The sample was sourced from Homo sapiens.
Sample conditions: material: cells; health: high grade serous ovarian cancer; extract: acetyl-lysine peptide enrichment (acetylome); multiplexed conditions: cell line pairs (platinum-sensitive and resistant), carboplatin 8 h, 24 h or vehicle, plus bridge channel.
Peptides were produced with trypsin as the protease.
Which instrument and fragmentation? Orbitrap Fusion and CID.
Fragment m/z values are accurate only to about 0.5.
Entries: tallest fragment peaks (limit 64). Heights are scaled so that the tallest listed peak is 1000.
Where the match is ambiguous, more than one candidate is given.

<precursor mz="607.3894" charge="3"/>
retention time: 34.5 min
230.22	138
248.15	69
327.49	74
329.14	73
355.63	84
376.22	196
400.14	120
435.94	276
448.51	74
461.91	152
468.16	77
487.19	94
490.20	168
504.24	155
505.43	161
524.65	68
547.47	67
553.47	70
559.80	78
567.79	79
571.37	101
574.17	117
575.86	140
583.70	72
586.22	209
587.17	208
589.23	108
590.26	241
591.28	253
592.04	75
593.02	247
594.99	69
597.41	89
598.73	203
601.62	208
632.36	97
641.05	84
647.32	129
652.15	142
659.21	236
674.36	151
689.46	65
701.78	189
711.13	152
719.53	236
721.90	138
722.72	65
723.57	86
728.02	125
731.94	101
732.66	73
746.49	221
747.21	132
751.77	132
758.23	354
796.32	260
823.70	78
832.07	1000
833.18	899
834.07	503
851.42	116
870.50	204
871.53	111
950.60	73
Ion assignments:
y1 +K(tmt): 376.22
y2 +Q: 504.24
y3 +K(ac): 674.36
y5 +PV: 870.50
y10++: 711.13
y11++ +A: 746.49
b1 +(tmt)-V: 329.14
b2 +A: 400.14
b7: 950.60
b9++ +PV: 574.17
b10++ +K(ac): 659.21
y5++ or y9-H2O+++: 435.94
parent-H2O+++: 601.62
y5 iso1: 871.53
Sequence: (tmt)-VAPRPSIPVK(ac)QK(tmt) 99%
Modified residues: a TMT 6/10/11-plex tag on the N-terminus, acetylation on K10 and a TMT 6/10/11-plex tag on K12
Calculated monoisotopic mass: 1819.1449 Da
Precursor mass error: +0.8 ppm
Backbone bonds with an ion: 6 of 11
Protein: Histone-lysine N-methyltransferase 2A (KMT2A, Q03164)
Protein's organism: Homo sapiens